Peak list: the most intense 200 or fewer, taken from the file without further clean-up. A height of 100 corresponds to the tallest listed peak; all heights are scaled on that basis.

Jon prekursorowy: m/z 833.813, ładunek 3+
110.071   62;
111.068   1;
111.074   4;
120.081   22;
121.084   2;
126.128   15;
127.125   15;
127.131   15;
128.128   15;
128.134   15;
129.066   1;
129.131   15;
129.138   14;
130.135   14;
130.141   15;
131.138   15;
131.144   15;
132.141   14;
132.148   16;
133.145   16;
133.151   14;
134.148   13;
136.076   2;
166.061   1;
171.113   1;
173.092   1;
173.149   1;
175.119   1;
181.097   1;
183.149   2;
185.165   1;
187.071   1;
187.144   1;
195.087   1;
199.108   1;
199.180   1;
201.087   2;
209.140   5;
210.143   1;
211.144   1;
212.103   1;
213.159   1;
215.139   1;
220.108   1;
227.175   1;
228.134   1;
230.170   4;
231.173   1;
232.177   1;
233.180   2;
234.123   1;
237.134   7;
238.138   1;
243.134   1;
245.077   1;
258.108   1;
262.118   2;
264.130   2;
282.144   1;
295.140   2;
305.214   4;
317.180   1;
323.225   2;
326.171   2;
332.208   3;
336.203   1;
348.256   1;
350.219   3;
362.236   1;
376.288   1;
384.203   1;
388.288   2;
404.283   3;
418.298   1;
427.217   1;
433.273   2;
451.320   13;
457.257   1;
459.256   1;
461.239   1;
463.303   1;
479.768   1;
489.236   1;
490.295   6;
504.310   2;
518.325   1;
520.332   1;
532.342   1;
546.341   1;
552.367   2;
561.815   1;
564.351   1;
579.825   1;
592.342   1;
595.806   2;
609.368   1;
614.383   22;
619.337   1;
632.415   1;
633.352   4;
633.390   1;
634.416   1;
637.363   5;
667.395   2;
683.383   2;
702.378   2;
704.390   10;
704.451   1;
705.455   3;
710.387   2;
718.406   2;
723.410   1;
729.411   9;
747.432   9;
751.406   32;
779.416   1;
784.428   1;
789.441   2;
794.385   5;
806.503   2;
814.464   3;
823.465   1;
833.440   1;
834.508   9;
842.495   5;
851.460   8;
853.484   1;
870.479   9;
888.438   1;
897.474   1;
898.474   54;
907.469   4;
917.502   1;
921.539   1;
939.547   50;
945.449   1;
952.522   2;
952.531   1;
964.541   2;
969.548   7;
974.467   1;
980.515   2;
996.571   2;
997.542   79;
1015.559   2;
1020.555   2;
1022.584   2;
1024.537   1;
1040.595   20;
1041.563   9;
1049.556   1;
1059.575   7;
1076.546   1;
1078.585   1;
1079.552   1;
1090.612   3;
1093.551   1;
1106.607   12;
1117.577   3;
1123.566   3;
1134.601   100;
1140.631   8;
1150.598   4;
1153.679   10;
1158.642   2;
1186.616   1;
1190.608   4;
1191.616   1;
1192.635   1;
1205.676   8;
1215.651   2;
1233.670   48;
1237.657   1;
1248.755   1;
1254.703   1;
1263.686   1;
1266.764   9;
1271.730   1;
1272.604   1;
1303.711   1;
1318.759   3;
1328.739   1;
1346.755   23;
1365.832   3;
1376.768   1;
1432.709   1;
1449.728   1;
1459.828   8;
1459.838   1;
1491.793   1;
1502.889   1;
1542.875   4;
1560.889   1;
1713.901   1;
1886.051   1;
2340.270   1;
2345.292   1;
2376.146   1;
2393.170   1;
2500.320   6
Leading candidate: (tmtpro)-GQFNFVHVIITPLDYK(tmtpro)
ID confidence: 99%
Molecular formula: C107[13C]14H185N23[15N]4O29; Theoretical neutral mass: 2498.4183 Da; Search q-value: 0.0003; Organism: Rattus norvegicus; Precursor neutral mass: 2498.417 Da; Order taken from the database: none
Fragment ions:
- immonium H, 110.071
- immonium H M+1, 111.074
- immonium F, 120.081
- immonium F M+1, 121.084
- reporter ion, 126.128
- reporter ion, 127.125
- reporter ion, 127.131
- reporter ion, 128.128
- reporter ion, 128.134
- reporter ion, 129.131
- reporter ion, 129.138
- reporter ion, 130.135
- reporter ion, 130.141
- reporter ion, 131.138
- reporter ion, 131.144
- reporter ion, 132.141
- reporter ion, 132.148
- reporter ion, 133.145
- reporter ion, 133.151
- reporter ion, 134.148
- immonium Y, 136.076
- TP-28 internal, 171.113
- TP-18 internal, 181.097
- PL-28 internal, 183.149
- VI-28 internal, 185.165
- IT-28 internal, 187.144
- TP internal, 199.108
- II-28 internal, 199.180
- VH-28 internal, 209.140
- VH-28 internal M+1, 210.143
- PL internal, 211.144
- VI internal, 213.159
- IT internal, 215.139
- II internal, 227.175
- FN-28 internal, 234.123
- VH internal, 237.134
- VH internal M+1, 238.138
- FN internal, 262.118
- tag ion, 305.214
- PLD internal, 326.171
- VHV internal, 336.203
- HVI internal, 350.219
- b1, 362.236
- FVH internal, 384.203
- TPLD internal, 427.217
- y1, 451.320
- HVII internal, 463.303
- PLDY internal, 489.236
- b2, 490.295
- a3, 609.368
- y2, 614.383
- b3, 637.363
- a4, 723.410
- y3, 729.411
- b4, 751.406
- y4, 842.495
- a5, 870.479
- b5, 898.474
- y5-18, 921.539
- y5, 939.547
- a6, 969.548
- b6-17, 980.515
- y14-18^2, 996.571
- b6, 997.542
- y6-18, 1022.584
- y6, 1040.595
- a7, 1106.607
- b7-17, 1117.577
- b7, 1134.601
- y7, 1153.679
- a8, 1205.676
- b8-18, 1215.651
- b8, 1233.670
- y8-18, 1248.755
- y8, 1266.764
- a9, 1318.759
- b9-18, 1328.739
- b9, 1346.755
- y9, 1365.832
- b10, 1459.828
- y10, 1502.889
- b11-18, 1542.875
- b11, 1560.889
- b14, 1886.051

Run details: Source species: Rattus norvegicus. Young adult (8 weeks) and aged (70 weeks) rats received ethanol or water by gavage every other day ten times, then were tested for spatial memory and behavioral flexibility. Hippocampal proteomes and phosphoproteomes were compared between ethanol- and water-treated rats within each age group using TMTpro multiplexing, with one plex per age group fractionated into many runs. Sample conditions: material: hippocampus; time: young adult (8 weeks old at start); tmt mix: ethanol gavage and water gavage rats; fraction: 20. Proteins were digested with trypsin. The instrument in this experiment was Q Exactive HF.